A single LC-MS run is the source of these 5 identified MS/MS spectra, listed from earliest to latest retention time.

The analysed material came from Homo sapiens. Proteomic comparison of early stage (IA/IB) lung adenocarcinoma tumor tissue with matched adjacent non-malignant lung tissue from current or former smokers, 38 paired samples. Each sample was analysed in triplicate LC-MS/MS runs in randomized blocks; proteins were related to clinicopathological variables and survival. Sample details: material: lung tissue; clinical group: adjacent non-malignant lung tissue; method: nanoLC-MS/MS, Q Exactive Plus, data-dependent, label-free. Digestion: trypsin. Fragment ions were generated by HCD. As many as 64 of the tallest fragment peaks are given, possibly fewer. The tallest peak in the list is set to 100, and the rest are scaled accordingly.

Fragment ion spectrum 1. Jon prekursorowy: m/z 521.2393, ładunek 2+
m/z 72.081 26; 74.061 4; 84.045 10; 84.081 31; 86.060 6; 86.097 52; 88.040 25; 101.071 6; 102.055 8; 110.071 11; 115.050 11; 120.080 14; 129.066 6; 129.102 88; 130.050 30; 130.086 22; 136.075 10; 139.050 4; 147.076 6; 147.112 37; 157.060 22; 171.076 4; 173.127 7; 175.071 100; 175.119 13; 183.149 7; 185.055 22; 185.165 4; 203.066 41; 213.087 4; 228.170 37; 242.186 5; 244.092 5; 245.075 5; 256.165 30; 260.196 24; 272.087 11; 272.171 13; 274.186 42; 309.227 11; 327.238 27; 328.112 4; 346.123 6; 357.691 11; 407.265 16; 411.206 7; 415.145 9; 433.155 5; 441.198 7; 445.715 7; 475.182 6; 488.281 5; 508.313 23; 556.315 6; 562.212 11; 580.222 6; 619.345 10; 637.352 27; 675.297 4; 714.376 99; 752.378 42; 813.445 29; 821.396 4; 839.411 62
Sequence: N[Deamidated]SSDETFLK
Certainty: almost certain
Marked peaks:
m/z 72.081 26 <unassigned>; 74.061 4 <imm. T>; 84.045 10 <imm. E-H2O>; 84.081 31 <imm. K-NH3>; 86.060 6 <unassigned>; 86.097 52 <imm. L/I>; 88.040 25 <a1+>; 101.071 6 <unassigned>; 102.055 8 <imm. E>; 110.071 11 <unassigned>; 115.050 11 <unassigned>; 120.080 14 <imm. F>; 129.066 6 <unassigned>; 129.102 88 <y1-H2O+>; 130.050 30 <unassigned>; 130.086 22 <y1-NH3+>; 136.075 10 <unassigned>; 139.050 4 <unassigned>; 147.076 6 <unassigned>; 147.112 37 <y1+>; 157.060 22 <unassigned>; 171.076 4 <unassigned>; 173.127 7 <unassigned>; 175.071 100 <a2+>; 175.119 13 <unassigned>; 183.149 7 <unassigned>; 185.055 22 <b2-H2O+>; 185.165 4 <unassigned>; 203.066 41 <b2+>; 213.087 4 <unassigned>; 228.170 37 <unassigned>; 242.186 5 <y2-H2O+>; 244.092 5 <unassigned>; 245.075 5 <internal DE>; 256.165 30 <unassigned>; 260.196 24 <y2+>; 272.087 11 <b3-H2O+>; 272.171 13 <unassigned>; 274.186 42 <unassigned>; 309.227 11 <unassigned>; 327.238 27 <unassigned>; 328.112 4 <internal DET-H2O>; 346.123 6 <internal DET>; 357.691 11 <unassigned>; 407.265 16 <y3+>; 411.206 7 <y7-H2O++>; 415.145 9 <unassigned>; 433.155 5 <internal SDET>; 441.198 7 <unassigned>; 445.715 7 <unassigned>; 475.182 6 <unassigned>; 488.281 5 <unassigned>; 508.313 23 <y4+>; 556.315 6 <unassigned>; 562.212 11 <unassigned>; 580.222 6 <unassigned>; 619.345 10 <y5-H2O+>; 637.352 27 <y5+>; 675.297 4 <unassigned>; 714.376 99 <unassigned>; 752.378 42 <y6+>; 813.445 29 <unassigned>; 821.396 4 <y7-H2O+>; 839.411 62 <y7+>

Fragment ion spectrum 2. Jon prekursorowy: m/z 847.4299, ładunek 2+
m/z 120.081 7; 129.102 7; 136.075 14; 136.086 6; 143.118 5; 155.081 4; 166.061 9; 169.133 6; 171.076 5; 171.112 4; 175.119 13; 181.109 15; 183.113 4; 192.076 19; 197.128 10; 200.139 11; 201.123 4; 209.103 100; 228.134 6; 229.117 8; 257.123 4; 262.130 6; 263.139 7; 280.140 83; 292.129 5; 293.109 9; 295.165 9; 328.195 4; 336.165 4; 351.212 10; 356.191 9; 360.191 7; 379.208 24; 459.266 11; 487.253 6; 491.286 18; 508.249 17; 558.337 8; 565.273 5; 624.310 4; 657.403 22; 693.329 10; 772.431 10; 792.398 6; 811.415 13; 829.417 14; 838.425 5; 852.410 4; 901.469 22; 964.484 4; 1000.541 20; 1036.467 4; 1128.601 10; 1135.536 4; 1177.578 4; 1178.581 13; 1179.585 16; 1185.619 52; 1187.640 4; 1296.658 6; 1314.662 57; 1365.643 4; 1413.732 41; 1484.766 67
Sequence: AHAVEGQVEDVVGNLR isolated at M+1
Certainty: highly likely
Marked peaks:
m/z 120.081 7 <unassigned>; 129.102 7 <unassigned>; 136.075 14 <unassigned>; 136.086 6 <unassigned>; 143.118 5 <internal AV-CO>; 155.081 4 <unassigned>; 166.061 9 <unassigned>; 169.133 6 <unassigned>; 171.076 5 <unassigned>; 171.112 4 <internal AV>; 175.119 13 <y1+>; 181.109 15 <a2+>; 183.113 4 <unassigned>; 192.076 19 <unassigned>; 197.128 10 <unassigned>; 200.139 11 <internal QV-CO>; 201.123 4 <internal VE-CO>; 209.103 100 <b2+>; 228.134 6 <internal QV>; 229.117 8 <internal VE>; 257.123 4 <unassigned>; 262.130 6 <b3-H2O+>; 263.139 7 <unassigned>; 280.140 83 <b3+>; 292.129 5 <unassigned>; 293.109 9 <unassigned>; 295.165 9 <unassigned>; 328.195 4 <unassigned>; 336.165 4 <unassigned>; 351.212 10 <a4+>; 356.191 9 <unassigned>; 360.191 7 <unassigned>; 379.208 24 <b4+>; 459.266 11 <y4+>; 487.253 6 <unassigned>; 491.286 18 <unassigned>; 508.249 17 <b5+>; 558.337 8 <y5+>; 565.273 5 <b6+>; 624.310 4 <unassigned>; 657.403 22 <y6+>; 693.329 10 <b7+>; 772.431 10 <y7+>; 792.398 6 <b8+>; 811.415 13 <y15++>; 829.417 14 <unassigned>; 838.425 5 <precursor-NH3++>; 852.410 4 <unassigned>; 901.469 22 <y8+>; 964.484 4 <unassigned>; 1000.541 20 <y9+>; 1036.467 4 <b10+>; 1128.601 10 <y10+>; 1135.536 4 <b11+>; 1177.578 4 <unassigned>; 1178.581 13 <unassigned>; 1179.585 16 <unassigned>; 1185.619 52 <y11+>; 1187.640 4 <unassigned>; 1296.658 6 <y12-H2O+>; 1314.662 57 <y12+>; 1365.643 4 <unassigned>; 1413.732 41 <y13+>; 1484.766 67 <y14+>

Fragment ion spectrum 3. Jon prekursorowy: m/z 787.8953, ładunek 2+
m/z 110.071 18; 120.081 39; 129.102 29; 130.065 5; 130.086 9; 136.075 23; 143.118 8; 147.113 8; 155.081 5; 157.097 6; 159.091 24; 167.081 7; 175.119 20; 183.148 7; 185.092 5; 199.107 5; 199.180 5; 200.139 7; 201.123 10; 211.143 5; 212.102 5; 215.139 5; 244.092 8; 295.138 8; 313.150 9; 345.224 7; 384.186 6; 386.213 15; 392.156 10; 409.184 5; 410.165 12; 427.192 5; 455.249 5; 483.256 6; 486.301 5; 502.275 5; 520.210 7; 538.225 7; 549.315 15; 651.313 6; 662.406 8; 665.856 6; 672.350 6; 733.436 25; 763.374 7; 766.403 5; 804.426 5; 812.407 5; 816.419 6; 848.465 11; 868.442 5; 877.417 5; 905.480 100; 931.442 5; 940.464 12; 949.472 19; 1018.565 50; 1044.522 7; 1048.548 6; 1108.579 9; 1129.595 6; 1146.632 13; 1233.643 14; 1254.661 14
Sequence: EGGPSQIGDALGFAVR isolated at M+1
Certainty: highly likely
Marked peaks:
m/z 110.071 18 <unassigned>; 120.081 39 <imm. F>; 129.102 29 <unassigned>; 130.065 5 <unassigned>; 130.086 9 <unassigned>; 136.075 23 <unassigned>; 143.118 8 <unassigned>; 147.113 8 <unassigned>; 155.081 5 <internal GP>; 157.097 6 <internal PS-CO>; 159.091 24 <unassigned>; 167.081 7 <internal PS-H2O>; 175.119 20 <y1+>; 183.148 7 <unassigned>; 185.092 5 <internal PS>; 199.107 5 <unassigned>; 199.180 5 <unassigned>; 200.139 7 <unassigned>; 201.123 10 <unassigned>; 211.143 5 <unassigned>; 212.102 5 <internal GGP>; 215.139 5 <unassigned>; 244.092 8 <b3+>; 295.138 8 <internal PSQ-H2O>; 313.150 9 <internal PSQ>; 345.224 7 <y3+>; 384.186 6 <unassigned>; 386.213 15 <unassigned>; 392.156 10 <unassigned>; 409.184 5 <unassigned>; 410.165 12 <b5-H2O+>; 427.192 5 <unassigned>; 455.249 5 <unassigned>; 483.256 6 <internal PSQIG>; 486.301 5 <unassigned>; 502.275 5 <unassigned>; 520.210 7 <unassigned>; 538.225 7 <b6-H2O+>; 549.315 15 <y5+>; 651.313 6 <b7-H2O+>; 662.406 8 <y6+>; 665.856 6 <y13++>; 672.350 6 <unassigned>; 733.436 25 <y7+>; 763.374 7 <unassigned>; 766.403 5 <unassigned>; 804.426 5 <unassigned>; 812.407 5 <unassigned>; 816.419 6 <unassigned>; 848.465 11 <y8+>; 868.442 5 <unassigned>; 877.417 5 <unassigned>; 905.480 100 <y9+>; 931.442 5 <unassigned>; 940.464 12 <unassigned>; 949.472 19 <unassigned>; 1018.565 50 <y10+>; 1044.522 7 <unassigned>; 1048.548 6 <unassigned>; 1108.579 9 <unassigned>; 1129.595 6 <y11-NH3+>; 1146.632 13 <y11+>; 1233.643 14 <y12+>; 1254.661 14 <unassigned>

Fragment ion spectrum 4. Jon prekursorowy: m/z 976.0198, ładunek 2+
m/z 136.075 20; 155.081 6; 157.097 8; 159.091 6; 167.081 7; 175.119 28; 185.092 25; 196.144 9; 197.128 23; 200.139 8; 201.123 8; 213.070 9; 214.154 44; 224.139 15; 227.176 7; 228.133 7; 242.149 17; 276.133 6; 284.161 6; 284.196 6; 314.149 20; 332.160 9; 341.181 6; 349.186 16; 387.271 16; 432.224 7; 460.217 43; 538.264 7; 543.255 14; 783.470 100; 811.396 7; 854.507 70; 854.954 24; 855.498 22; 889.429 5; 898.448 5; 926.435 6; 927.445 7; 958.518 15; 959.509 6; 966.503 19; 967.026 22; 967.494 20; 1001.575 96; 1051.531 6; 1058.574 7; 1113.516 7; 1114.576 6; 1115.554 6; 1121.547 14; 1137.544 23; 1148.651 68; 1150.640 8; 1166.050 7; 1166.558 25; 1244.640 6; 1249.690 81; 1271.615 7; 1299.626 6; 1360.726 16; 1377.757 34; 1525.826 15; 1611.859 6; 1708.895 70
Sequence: QLPSFQTFFAPALDVIR isolated at M+1
Certainty: highly likely
Marked peaks:
m/z 136.075 20 <unassigned>; 155.081 6 <unassigned>; 157.097 8 <internal PS-CO>; 159.091 6 <unassigned>; 167.081 7 <internal PS-H2O>; 175.119 28 <y1+>; 185.092 25 <internal PS>; 196.144 9 <unassigned>; 197.128 23 <unassigned>; 200.139 8 <unassigned>; 201.123 8 <unassigned>; 213.070 9 <unassigned>; 214.154 44 <a2+>; 224.139 15 <b2-H2O+>; 227.176 7 <unassigned>; 228.133 7 <unassigned>; 242.149 17 <b2+>; 276.133 6 <internal FQ>; 284.161 6 <unassigned>; 284.196 6 <unassigned>; 314.149 20 <internal PSF-H2O>; 332.160 9 <internal PSF>; 341.181 6 <unassigned>; 349.186 16 <unassigned>; 387.271 16 <y3+>; 432.224 7 <unassigned>; 460.217 43 <internal PSFQ>; 538.264 7 <unassigned>; 543.255 14 <unassigned>; 783.470 100 <y7+>; 811.396 7 <unassigned>; 854.507 70 <y8+>; 854.954 24 <y15++>; 855.498 22 <unassigned>; 889.429 5 <unassigned>; 898.448 5 <unassigned>; 926.435 6 <unassigned>; 927.445 7 <unassigned>; 958.518 15 <unassigned>; 959.509 6 <unassigned>; 966.503 19 <unassigned>; 967.026 22 <unassigned>; 967.494 20 <unassigned>; 1001.575 96 <y9+>; 1051.531 6 <unassigned>; 1058.574 7 <unassigned>; 1113.516 7 <unassigned>; 1114.576 6 <unassigned>; 1115.554 6 <unassigned>; 1121.547 14 <unassigned>; 1137.544 23 <unassigned>; 1148.651 68 <y10+>; 1150.640 8 <unassigned>; 1166.050 7 <unassigned>; 1166.558 25 <unassigned>; 1244.640 6 <unassigned>; 1249.690 81 <y11+>; 1271.615 7 <unassigned>; 1299.626 6 <unassigned>; 1360.726 16 <y12-NH3+>; 1377.757 34 <y12+>; 1525.826 15 <unassigned>; 1611.859 6 <y14+>; 1708.895 70 <y15+>

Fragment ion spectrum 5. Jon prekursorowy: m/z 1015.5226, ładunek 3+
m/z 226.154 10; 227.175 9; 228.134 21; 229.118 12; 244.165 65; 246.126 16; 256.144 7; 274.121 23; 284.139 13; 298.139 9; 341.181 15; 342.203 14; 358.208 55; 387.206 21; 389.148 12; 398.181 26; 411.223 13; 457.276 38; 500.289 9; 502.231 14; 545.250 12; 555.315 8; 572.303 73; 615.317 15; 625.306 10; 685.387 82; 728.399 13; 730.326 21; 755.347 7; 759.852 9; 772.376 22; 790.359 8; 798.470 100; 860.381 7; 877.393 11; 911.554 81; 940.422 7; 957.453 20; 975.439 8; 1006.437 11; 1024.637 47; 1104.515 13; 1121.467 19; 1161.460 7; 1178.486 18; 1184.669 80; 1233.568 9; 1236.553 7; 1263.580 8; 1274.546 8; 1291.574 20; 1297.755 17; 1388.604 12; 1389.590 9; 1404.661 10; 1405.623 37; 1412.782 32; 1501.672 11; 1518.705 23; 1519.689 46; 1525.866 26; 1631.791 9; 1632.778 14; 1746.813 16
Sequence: NIPWNFGQFEDGILDIC[Carbamidomethyl]LILLDVNPK isolated at M+1
Certainty: highly likely
Marked peaks:
m/z 226.154 10 <y2-H2O+>; 227.175 9 <internal IL>; 228.134 21 <b2+>; 229.118 12 <internal LD>; 244.165 65 <y2+>; 246.126 16 <internal IC[Carbamidomethyl]-CO>; 256.144 7 <internal PW-CO>; 274.121 23 <internal IC[Carbamidomethyl]>; 284.139 13 <internal PW>; 298.139 9 <unassigned>; 341.181 15 <y3-NH3+>; 342.203 14 <internal ILD>; 358.208 55 <y3+>; 387.206 21 <internal IC[Carbamidomethyl]L>; 389.148 12 <internal DIC[Carbamidomethyl]>; 398.181 26 <internal PWN>; 411.223 13 <unassigned>; 457.276 38 <y4+>; 500.289 9 <internal IC[Carbamidomethyl]LI>; 502.231 14 <internal LDIC[Carbamidomethyl]>; 545.250 12 <internal PWNF>; 555.315 8 <unassigned>; 572.303 73 <y5+>; 615.317 15 <unassigned>; 625.306 10 <b5+>; 685.387 82 <y6+>; 728.399 13 <unassigned>; 730.326 21 <internal PWNFGQ>; 755.347 7 <b6-NH3+>; 759.852 9 <unassigned>; 772.376 22 <b6+>; 790.359 8 <unassigned>; 798.470 100 <y7+>; 860.381 7 <unassigned>; 877.393 11 <unassigned>; 911.554 81 <y8+>; 940.422 7 <b8-NH3+>; 957.453 20 <b8+>; 975.439 8 <unassigned>; 1006.437 11 <unassigned>; 1024.637 47 <y9+>; 1104.515 13 <b9+>; 1121.467 19 <unassigned>; 1161.460 7 <unassigned>; 1178.486 18 <unassigned>; 1184.669 80 <y10+>; 1233.568 9 <b10+>; 1236.553 7 <unassigned>; 1263.580 8 <unassigned>; 1274.546 8 <unassigned>; 1291.574 20 <unassigned>; 1297.755 17 <y11+>; 1388.604 12 <unassigned>; 1389.590 9 <unassigned>; 1404.661 10 <unassigned>; 1405.623 37 <b12+>; 1412.782 32 <y12+>; 1501.672 11 <b13-NH3+>; 1518.705 23 <b13+>; 1519.689 46 <unassigned>; 1525.866 26 <y13+>; 1631.791 9 <b14+>; 1632.778 14 <unassigned>; 1746.813 16 <b15+>